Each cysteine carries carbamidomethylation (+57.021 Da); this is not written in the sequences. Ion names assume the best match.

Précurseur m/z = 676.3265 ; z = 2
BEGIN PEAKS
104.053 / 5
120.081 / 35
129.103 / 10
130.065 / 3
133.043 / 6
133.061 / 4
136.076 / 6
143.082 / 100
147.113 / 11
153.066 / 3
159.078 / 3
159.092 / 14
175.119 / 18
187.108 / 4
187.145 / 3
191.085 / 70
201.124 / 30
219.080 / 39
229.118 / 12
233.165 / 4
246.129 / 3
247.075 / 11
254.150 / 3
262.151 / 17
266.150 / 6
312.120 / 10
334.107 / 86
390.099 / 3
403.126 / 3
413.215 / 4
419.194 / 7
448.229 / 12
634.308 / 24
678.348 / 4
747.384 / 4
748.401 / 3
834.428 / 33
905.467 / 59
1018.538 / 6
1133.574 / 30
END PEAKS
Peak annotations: immonium M 104.053 | internal AS 159.078 | immonium W 159.092 | y1 175.119 | a2 191.085 | internal SL 201.124 | b2 219.080 | internal DI 229.118 | internal MD 247.075 | y2 262.151 | b3 334.107 | y3 448.229 | y4 634.308 | y5 747.384 | y6 834.428 | y7 905.467 | y8 1018.538 | y9 1133.574
Proposed peptide: SMDIASLWWSR
Probability correct: 99%
Other possibilities: none found
Calculated monoisotopic mass: 1350.6391 Da
Cleavages seen: 9 of 10
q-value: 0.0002
Neutral mass: 1350.638 Da
Order not shown by the fragments: S1-M2

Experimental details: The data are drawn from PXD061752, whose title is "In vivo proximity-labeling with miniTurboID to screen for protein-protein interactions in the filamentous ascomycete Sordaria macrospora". The sample was obtained from Sordaria macrospora. Experimental condition: material: mycelium, biotin affinity-enriched proteins; medium: Biomalt maize medium. Enzymatic digestion was performed using trypsin. For these measurements the instrument was Q Exactive HF. Charge deconvolution was applied to those fragments whose charge was readable.